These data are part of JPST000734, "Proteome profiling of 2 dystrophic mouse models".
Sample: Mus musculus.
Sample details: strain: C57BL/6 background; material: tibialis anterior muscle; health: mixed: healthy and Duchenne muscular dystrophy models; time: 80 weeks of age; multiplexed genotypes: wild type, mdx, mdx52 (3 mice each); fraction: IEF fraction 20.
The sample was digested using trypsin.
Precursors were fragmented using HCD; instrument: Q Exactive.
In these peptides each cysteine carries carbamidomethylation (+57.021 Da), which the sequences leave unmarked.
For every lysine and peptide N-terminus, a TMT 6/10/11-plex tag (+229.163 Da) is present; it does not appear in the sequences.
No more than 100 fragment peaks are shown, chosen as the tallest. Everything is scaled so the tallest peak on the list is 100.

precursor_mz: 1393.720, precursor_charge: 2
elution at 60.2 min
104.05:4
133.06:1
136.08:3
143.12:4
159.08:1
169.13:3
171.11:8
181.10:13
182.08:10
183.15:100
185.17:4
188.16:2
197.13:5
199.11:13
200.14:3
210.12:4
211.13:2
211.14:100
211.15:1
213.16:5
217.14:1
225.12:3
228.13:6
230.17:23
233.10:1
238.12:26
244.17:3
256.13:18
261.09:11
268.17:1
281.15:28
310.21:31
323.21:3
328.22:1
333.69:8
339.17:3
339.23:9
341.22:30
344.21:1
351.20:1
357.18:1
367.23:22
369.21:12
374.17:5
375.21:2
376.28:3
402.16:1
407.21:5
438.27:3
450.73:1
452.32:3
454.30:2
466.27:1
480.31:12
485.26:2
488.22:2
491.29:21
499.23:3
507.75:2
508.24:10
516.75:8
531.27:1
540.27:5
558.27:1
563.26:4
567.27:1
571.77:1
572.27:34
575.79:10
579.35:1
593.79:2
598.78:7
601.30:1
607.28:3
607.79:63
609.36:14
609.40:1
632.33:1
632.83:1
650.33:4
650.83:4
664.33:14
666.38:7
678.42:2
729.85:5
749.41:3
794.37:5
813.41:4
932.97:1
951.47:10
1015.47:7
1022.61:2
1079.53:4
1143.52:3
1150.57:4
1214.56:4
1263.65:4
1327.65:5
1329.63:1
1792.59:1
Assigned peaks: M immonium = 104.05, Y immonium = 136.08, y1 = 182.08, cleaved tag = 230.17, y2 = 281.15, a1 = 339.23, b1 = 367.23, a2 = 452.32, b2 = 480.31, y4 = 491.29, b3 = 609.36, b4 = 666.38, b11(2+) = 729.85, b5-CH4SO = 749.41, b12(2+) = 794.37, b5 = 813.41, b7-CH4SO = 951.47, b7 = 1015.47, b8-CH4SO = 1079.53, b8 = 1143.52, b9-CH4SO = 1150.57, b9 = 1214.56, b10-CH4SO = 1263.65, b10 = 1327.65
Putative peptide: HLEGM[Oxidation]SDQAIMELNLPTGIPIVY
Certainty: 0.99
Mods: oxidation on M5 | Calculated mass: 2785.4233 Da | Intensity explained: 25% | Bonds covered: 14 of 22 | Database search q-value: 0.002 | Species: Mus musculus | Precursor neutral mass: 2785.425 Da | Specificity: one end was not made by the enzyme | Order not shown by the fragments: S6-D7, L13-I19, P20-I21